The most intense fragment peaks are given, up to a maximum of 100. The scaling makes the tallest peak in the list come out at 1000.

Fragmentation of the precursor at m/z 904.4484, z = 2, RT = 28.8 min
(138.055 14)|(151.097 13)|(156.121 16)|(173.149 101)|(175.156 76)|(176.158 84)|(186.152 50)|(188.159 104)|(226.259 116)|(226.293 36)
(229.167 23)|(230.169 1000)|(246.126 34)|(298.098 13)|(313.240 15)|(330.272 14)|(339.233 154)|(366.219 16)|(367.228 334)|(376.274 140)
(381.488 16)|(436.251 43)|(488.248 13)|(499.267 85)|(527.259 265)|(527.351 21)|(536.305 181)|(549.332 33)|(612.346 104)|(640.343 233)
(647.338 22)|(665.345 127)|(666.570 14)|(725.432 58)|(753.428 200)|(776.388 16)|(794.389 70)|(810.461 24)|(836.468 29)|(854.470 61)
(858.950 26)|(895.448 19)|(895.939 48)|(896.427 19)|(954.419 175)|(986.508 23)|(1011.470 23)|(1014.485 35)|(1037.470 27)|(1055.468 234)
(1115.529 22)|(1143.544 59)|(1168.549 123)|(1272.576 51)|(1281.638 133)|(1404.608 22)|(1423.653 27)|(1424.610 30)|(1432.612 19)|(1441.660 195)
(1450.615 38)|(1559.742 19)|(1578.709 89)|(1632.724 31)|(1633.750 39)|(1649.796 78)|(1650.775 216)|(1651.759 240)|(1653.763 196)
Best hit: (tmt)-HC(cam)LLTC(cam)EEC(cam)K(tmt)
Conf.: secure, 99%
Lower-ranked matches: n/a
Mods: a TMT 6/10/11-plex tag on the N-terminus, carbamidomethylation on C2, carbamidomethylation on C6, carbamidomethylation on C9 and a TMT 6/10/11-plex tag on K10
Formula: C69[13C]8H128N18[15N]2O23S3
Monoisotopic mass: 1806.8832 Da
Explained intensity: 67%
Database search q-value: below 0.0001
Neutral mass: 1806.882 Da
Residues the ladder does not order: none
Labelled peaks: 230.169 (whole tag); 367.228 (b1); 527.259 (b2); 1055.468 (y6); 640.343 (b3); 753.428 (b4); 1441.660 (y9); 536.305 (y2); 954.419 (y5); 339.233 (a1); 376.274 (y1); 1281.638 (y8); 665.345 (y3); 1168.549 (y7); 612.346 (a3); 499.267 (a2); 794.389 (y4); 854.470 (b5); 1143.544 (b7); 725.432 (a4); 1272.576 (b8); 895.939 (p-NH3²⁺); 836.468 (b5-H2O); 1423.653 (y9-H2O); 1037.470 (y6-H2O); 647.338 (y3-H2O); 895.448 (p-H2O²⁺); 1432.612 (b9); 776.388 (y4-H2O); 488.248 (C(cam)LLT internal)

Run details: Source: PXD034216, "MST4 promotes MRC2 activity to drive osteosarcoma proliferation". Source organism: Homo sapiens. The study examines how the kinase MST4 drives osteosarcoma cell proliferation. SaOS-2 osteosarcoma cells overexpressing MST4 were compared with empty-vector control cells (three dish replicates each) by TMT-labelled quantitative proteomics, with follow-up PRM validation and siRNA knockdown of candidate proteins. The sample: strain: SaOS-2; material: osteosarcoma cells; tmt mix: MST4 overexpression and empty vector control, three replicates each. Protein digestion was performed with trypsin. The measurements used Orbitrap Fusion as the mass spectrometer and HCD for fragmentation.